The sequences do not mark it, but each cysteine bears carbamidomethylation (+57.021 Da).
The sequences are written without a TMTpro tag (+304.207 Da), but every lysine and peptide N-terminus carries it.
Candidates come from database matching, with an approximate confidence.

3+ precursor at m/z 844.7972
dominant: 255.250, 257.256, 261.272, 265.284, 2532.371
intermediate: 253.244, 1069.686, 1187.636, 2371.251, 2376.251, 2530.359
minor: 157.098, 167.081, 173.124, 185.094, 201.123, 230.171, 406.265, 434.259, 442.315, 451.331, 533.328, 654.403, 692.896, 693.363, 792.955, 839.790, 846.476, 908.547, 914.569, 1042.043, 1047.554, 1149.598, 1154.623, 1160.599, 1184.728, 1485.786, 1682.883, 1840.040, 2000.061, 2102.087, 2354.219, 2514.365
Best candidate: EVCPSAVTAEDGEKK
Assignment confidence: 0.90
Modifications: only the fixed ones; Formula: C90[13C]21H185N21[15N]6O36S; Error: -1.0 ppm; Share of listed intensity explained: 9%; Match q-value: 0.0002; Species: Cricetulus griseus; Neutral mass: 2531.370 Da; Order not shown by the fragments: P4-A6, A9-E10, G12-E13
Ions assigned: 406.265 = a1, 434.259 = b1, 442.315 = y2++, 533.328 = b2, 692.896 = y7++, 693.363 = b3, 792.955 = y9++, 1047.554 = b7, 1069.686 = y4, 1184.728 = y5, 1840.040 = y12, 2000.061 = y13

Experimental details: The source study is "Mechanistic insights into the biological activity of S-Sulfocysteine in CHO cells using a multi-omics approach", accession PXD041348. Origin (species): Cricetulus griseus. Experimental condition: run type: fraction series; strain: CHO-K1 GS; material: cells; extract: tryptic peptides, high pH reversed-phase fraction; fraction: fraction 2. Digestion enzyme: trypsin. Mass spectrometer: timsTOF Pro.